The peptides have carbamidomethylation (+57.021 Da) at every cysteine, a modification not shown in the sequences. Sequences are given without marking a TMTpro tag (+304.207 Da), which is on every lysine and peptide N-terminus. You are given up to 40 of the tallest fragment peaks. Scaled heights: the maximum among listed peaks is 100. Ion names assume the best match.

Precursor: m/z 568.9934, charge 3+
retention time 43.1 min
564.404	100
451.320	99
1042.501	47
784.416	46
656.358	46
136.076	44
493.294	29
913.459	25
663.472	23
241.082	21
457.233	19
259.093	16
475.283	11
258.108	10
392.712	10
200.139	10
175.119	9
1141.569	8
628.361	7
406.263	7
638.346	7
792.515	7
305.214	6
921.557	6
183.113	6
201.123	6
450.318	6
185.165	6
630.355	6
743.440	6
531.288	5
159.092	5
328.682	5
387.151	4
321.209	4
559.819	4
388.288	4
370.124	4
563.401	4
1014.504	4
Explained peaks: y1 451.320; y2 564.404; y3 663.472; y4 792.515; y5 921.557; b1 406.263; b2 493.294; b3 656.358; b4 784.416; b5 913.459; b6 1042.501; b7 1141.569; b2-H2O 475.283; b3-H2O 638.346; a3 628.361; a6 1014.504; int EE-H2O 241.082; int QE 258.108; int EE 259.093; int QEE 387.151; imm Y 136.076; whole tag 305.214
Possible peptides:
1) TSYQEEVIK (0.99)
Chemical formula: C64[13C]14H127N13[15N]4O24
Calculated monoisotopic mass: 1703.9591 Da
Precursor mass error: -0.4 ppm
Cleavages seen: 8 of 8
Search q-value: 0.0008
Observed mass: 1703.958 Da

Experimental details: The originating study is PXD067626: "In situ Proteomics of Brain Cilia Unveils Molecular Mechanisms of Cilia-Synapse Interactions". Source organism: Mus musculus. Digestion: trypsin. Note that fragmentation was by HCD.